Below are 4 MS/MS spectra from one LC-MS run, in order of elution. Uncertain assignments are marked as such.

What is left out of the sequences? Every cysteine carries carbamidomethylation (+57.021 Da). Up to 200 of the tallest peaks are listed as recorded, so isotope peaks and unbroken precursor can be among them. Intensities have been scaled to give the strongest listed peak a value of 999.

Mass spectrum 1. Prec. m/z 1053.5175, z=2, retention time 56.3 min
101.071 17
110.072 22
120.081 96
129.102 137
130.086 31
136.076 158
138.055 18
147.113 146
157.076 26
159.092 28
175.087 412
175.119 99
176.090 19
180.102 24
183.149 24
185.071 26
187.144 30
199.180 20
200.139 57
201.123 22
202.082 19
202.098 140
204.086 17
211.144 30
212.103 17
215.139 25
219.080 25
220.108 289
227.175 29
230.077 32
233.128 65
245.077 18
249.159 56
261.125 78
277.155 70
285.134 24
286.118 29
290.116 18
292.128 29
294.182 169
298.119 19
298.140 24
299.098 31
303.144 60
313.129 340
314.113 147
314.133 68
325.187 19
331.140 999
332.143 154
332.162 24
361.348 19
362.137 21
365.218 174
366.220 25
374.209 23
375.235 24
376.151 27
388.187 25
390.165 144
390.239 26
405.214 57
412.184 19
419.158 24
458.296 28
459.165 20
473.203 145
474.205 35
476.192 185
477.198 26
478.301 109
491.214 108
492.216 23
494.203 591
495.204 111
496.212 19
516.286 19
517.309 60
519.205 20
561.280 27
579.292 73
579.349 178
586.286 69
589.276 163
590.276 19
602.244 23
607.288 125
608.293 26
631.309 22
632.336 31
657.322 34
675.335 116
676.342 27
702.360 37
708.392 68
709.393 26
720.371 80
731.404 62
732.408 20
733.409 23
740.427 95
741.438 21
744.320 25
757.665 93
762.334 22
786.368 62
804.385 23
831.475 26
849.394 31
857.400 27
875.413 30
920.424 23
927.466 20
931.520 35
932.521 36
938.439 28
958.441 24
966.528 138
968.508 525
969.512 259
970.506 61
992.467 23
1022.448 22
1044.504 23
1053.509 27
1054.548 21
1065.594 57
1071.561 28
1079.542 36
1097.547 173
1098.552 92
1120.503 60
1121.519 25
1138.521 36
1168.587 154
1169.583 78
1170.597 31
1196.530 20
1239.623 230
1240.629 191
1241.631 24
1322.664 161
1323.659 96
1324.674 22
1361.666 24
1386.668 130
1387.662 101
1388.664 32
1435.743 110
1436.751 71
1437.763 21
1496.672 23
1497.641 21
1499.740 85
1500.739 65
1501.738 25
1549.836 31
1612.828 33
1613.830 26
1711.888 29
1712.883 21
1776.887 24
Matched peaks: y_1 at 147.113 | y_2 at 294.182 | y_3 at 365.218 | y_4 at 478.301 | y_5 at 579.349 | y_6 at 708.392 | y_8 at 968.508 | y_9 at 1097.547 | y_10 at 1168.587 | y_11 at 1239.623 | y_12 at 1386.668 | y_13 at 1499.740 | y_14 at 1612.828 | b_2 at 331.140 | b_3 at 494.203 | b_4 at 607.288 | b_5 at 720.371 | b_7 at 938.439 | b_9 at 1138.521 | y_1-H2O at 129.102 | y_1-NH3 at 130.086 | y_2-NH3 at 277.155 | y_9-H2O at 1079.542 | y_12-CH4SO at 1322.664 | y_13-CH4SO at 1435.743 | y_15-CH4SO at 1711.888 | b_2-H2O at 313.129 | b_2-NH3 at 314.113 | b_3-H2O at 476.192 | b_4-H2O at 589.276 | b_5-H2O at 702.360 | b_6-H2O at 849.394 | b_7-H2O at 920.424 | b_9-H2O at 1120.503 | a_1 at 175.087 | a_2 at 303.144 | a_4 at 579.292 | parent-H2O++ at 1044.504 | parent++ at 1053.509 | internal TI-CO at 187.144 | internal LL-CO at 199.180 | internal TI at 215.139 | internal M[Oxidation]A at 219.080 | internal LL at 227.175 | internal LM[Oxidation] at 261.125 | internal M[Oxidation]AA at 290.116 | internal QY at 292.128 | internal AEP at 298.140 | internal LM[Oxidation]A at 332.162 | internal LLM[Oxidation] at 374.209 | internal EPY at 390.165 | internal YLL at 390.239 | internal QYL at 405.214 | internal M[Oxidation]AAE at 419.158 | internal PYET at 491.214 | internal EPYE at 519.205 | internal PYETIA at 675.335 | immonium Q at 101.071 | immonium F at 120.081 | immonium Y at 136.076 | immonium W at 159.092 | a_1 M+1 at 176.090 | b_2-H2O M+1 at 314.133 | b_2 M+1 at 332.143 | y_3 M+1 at 366.220 | b_3-H2O M+1 at 477.198 | internal PYET M+1 at 492.216 | b_3 M+1 at 495.204 | b_3 M+2 at 496.212 | b_4-H2O M+1 at 590.276 | b_4 M+1 at 608.293 | internal PYETIA M+1 at 676.342 | y_6 M+1 at 709.393 | y_8 M+1 at 969.512 | y_9 M+1 at 1098.552 | y_10 M+1 at 1169.583 | y_10 M+2 at 1170.597 | y_11 M+1 at 1240.629 | y_11 M+2 at 1241.631 | y_12-CH4SO M+1 at 1323.659 | y_12 M+1 at 1387.662 | y_12 M+2 at 1388.664 | y_13-CH4SO M+1 at 1436.751 | y_13-CH4SO M+2 at 1437.763 | y_13 M+1 at 1500.739 | y_13 M+2 at 1501.738 | y_14 M+1 at 1613.830 | y_15-CH4SO M+1 at 1712.883
Leading candidate: W[Oxidation]QYLLM[Oxidation]AAEPYETIAFK (confidence 70%)

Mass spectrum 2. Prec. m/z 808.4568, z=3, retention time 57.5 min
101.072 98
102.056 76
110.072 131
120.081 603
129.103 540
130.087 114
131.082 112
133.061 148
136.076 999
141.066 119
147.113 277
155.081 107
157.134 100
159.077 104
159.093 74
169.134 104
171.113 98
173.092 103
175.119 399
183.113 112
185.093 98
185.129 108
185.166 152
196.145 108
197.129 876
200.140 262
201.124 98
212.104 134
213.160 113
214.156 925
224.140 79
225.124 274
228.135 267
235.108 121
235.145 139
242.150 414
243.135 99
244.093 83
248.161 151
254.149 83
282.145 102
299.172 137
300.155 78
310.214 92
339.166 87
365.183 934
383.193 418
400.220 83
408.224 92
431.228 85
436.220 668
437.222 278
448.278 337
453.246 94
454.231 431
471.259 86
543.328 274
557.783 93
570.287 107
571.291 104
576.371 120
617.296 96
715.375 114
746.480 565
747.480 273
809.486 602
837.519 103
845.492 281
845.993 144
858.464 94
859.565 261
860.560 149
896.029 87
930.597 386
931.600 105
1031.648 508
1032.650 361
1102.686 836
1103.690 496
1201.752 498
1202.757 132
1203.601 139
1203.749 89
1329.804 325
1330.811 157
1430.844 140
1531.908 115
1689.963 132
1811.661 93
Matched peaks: y_1 at 147.113 | y_2 at 248.161 | y_4 at 448.278 | y_5 at 576.371 | y_7 at 746.480 | y_8 at 859.565 | y_9 at 930.597 | y_10 at 1031.648 | y_11 at 1102.686 | y_12 at 1201.752 | y_14 at 1329.804 | y_16 at 1531.908 | y_18 at 1689.963 | y_18++ at 845.492 | b_2 at 242.150 | b_3 at 299.172 | b_4 at 400.220 | b_5 at 471.259 | y_1-H2O at 129.103 | y_1-NH3 at 130.087 | y_11-NH3++ at 543.328 | b_2-H2O at 224.140 | b_2-NH3 at 225.124 | b_3-NH3 at 282.145 | b_4-NH3 at 383.193 | b_5-H2O at 453.246 | b_5-NH3 at 454.231 | b_6-NH3 at 617.296 | b_7-H2O at 715.375 | b_13-H2O at 1203.601 | a_1 at 101.072 | a_2 at 214.156 | internal GT-CO at 131.082 | internal GT-H2O at 141.066 | internal TA-H2O at 155.081 | internal AL-CO at 157.134 | internal GT at 159.077 | internal LG at 171.113 | internal TA at 173.092 | internal SL-H2O at 183.113 | internal AL at 185.129 | internal SL at 201.124 | internal GAV at 228.135 | internal AY at 235.108 | immonium Y at 136.076 | y_7 M+1 at 747.480 | y_18++ M+1 at 845.993 | y_9 M+1 at 931.600 | y_10 M+1 at 1032.650 | y_11 M+1 at 1103.690 | y_12 M+1 at 1202.757 | y_14 M+1 at 1330.811
Leading candidate: QLGTAYVSATTGAVATALGLKSLTK picked at isotope +1 (confidence 99%)
Intensity explained: 64%
Cleavages seen: 17 of 24
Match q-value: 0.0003

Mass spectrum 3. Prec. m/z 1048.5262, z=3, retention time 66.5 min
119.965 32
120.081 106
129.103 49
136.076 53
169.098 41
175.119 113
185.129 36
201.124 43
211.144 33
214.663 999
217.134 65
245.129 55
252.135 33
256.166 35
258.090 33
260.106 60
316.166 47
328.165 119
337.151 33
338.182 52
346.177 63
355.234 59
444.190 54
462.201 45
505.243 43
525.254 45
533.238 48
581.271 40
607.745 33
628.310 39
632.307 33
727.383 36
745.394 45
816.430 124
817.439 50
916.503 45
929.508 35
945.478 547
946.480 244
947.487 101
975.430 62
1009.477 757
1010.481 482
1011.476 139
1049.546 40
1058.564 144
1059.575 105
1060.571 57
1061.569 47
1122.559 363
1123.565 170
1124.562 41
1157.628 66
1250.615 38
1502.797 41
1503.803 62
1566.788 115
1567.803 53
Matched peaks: y_1 at 175.119 | y_2 at 338.182 | y_4 at 581.271 | y_8 at 1009.477 | y_8++ at 505.243 | y_9 at 1122.559 | y_13 at 1566.788 | b_2 at 260.106 | b_4 at 462.201 | b_6 at 632.307 | b_7 at 745.394 | b_8 at 816.430 | b_9 at 929.508 | y_8-CH4SO at 945.478 | y_9-CH4SO at 1058.564 | y_10-CH4SO at 1157.628 | y_13-CH4SO at 1502.797 | b_4-H2O at 444.190 | b_7-H2O at 727.383 | internal PA at 169.098 | internal AI at 185.129 | internal TV at 201.124 | internal LP at 211.144 | internal PF-CO at 217.134 | internal PF at 245.129 | internal AIA at 256.166 | internal PFT-H2O at 328.165 | internal PFT at 346.177 | internal VAIA at 355.234 | immonium F at 120.081 | immonium Y at 136.076 | b_8 M+1 at 817.439 | y_8-CH4SO M+1 at 946.480 | y_8-CH4SO M+2 at 947.487 | y_8 M+1 at 1010.481 | y_8 M+2 at 1011.476 | y_9-CH4SO M+1 at 1059.575 | y_9-CH4SO M+2 at 1060.571 | y_9-CH4SO M+3 at 1061.569 | y_9 M+1 at 1123.565 | y_9 M+2 at 1124.562 | y_13-CH4SO M+1 at 1503.803 | y_13 M+1 at 1567.803
Leading candidate: VCTTVAIAIVAETCSPFTVLPALM[Oxidation]NEYR picked at isotope +1 (confidence 90%)
Intensity explained: 76%
Cleavages seen: 12 of 27
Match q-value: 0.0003

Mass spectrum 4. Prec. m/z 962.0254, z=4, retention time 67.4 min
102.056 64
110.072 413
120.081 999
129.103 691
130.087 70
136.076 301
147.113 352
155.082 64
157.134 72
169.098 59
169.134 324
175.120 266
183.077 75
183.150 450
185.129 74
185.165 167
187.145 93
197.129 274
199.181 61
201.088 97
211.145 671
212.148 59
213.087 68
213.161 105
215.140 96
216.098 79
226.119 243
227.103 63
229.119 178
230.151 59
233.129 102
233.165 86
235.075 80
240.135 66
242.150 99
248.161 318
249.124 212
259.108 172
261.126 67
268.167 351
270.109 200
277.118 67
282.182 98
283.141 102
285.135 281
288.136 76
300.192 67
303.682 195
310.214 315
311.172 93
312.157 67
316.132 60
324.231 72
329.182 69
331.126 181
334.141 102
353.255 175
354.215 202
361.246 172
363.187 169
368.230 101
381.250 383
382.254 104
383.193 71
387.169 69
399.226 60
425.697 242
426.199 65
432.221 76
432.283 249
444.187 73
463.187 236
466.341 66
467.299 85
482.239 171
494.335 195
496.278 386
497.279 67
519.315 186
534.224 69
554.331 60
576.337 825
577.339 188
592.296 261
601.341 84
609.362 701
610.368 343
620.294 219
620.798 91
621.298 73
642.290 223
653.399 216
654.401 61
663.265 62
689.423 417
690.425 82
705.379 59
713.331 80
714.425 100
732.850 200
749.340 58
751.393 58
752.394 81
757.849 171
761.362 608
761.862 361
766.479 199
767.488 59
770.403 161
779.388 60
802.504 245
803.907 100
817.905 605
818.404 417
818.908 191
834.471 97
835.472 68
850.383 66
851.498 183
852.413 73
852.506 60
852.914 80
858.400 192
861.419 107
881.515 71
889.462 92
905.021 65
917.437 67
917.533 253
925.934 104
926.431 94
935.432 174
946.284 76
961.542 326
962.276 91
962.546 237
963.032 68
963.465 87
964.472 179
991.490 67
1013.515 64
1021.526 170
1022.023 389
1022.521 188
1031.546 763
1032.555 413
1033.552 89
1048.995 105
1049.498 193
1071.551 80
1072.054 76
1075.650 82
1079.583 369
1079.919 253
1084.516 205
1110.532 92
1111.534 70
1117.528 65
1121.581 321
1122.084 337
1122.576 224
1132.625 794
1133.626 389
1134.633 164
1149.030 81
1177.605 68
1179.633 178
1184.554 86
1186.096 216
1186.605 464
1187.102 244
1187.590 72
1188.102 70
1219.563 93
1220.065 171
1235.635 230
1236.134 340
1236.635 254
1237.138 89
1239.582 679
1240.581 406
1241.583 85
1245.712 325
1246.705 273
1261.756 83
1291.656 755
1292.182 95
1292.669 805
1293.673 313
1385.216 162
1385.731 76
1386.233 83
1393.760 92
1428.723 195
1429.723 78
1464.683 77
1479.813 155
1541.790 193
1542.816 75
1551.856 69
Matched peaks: y_1 at 147.113 | y_3 at 363.187 | y_5 at 592.296 | y_6 at 705.379 | y_9 at 1031.546 | y_11 at 1291.656 | y_12 at 1428.723 | y_13 at 1541.790 | y_15++ at 889.462 | y_17++ at 1021.526 | y_19++ at 1121.581 | y_20++ at 1186.096 | y_21++ at 1235.635 | y_22++ at 1292.182 | y_24++ at 1385.216 | b_2 at 211.145 | b_3 at 310.214 | b_4 at 381.250 | b_5 at 494.335 | b_6 at 609.362 | b_9 at 834.471 | b_11 at 1075.650 | b_13 at 1261.756 | y_1-H2O at 129.103 | y_1-NH3 at 130.087 | y_5-NH3++ at 288.136 | y_9-H2O at 1013.515 | y_20-NH3++ at 1177.605 | a_2 at 183.150 | a_4 at 353.255 | a_5 at 466.341 | internal PGA at 226.119 | internal PVA at 268.167 | internal DPG at 270.109 | internal ISV-H2O at 282.182 | internal ISV at 300.192 | internal PGAK at 354.215 | internal LDPG at 383.193 | internal VALD at 399.226 | internal PGAKI at 467.299 | internal PVALD at 496.278 | internal PGAKIS at 554.331 | immonium E at 102.056 | immonium H at 110.072 | immonium Y at 136.076 | b_2 M+1 at 212.148 | b_4 M+1 at 382.254 | internal PVALD M+1 at 497.279 | b_6 M+1 at 610.368 | b_9 M+1 at 835.472 | y_17++ M+1 at 1022.023 | y_17++ M+2 at 1022.521 | y_9 M+1 at 1032.555 | y_9 M+2 at 1033.552 | y_19++ M+1 at 1122.084 | y_19++ M+2 at 1122.576 | y_20++ M+1 at 1186.605 | y_20++ M+2 at 1187.102 | y_21++ M+1 at 1236.134 | y_21++ M+2 at 1236.635 | y_21++ M+3 at 1237.138 | y_11 M+1 at 1292.669 | y_11 M+2 at 1293.673 | y_12 M+1 at 1429.723
Leading candidate: LPVALDPGAKISVIVETVYTHVLHPYPTQITQSEK picked at isotope +1 (confidence 99%)
Intensity explained: 41%
Cleavages seen: 21 of 34
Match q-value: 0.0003

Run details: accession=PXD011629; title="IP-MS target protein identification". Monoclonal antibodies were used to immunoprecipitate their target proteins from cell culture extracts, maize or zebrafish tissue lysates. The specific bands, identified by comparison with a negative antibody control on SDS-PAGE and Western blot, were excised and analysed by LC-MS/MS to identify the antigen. Sample details: material: SDS-PAGE gel band of immunoprecipitate; treatment: immunoprecipitation with monoclonal antibody; extract: antibody pull-down, in-gel digest. Digestion enzyme: trypsin. Fragmentation method: HCD.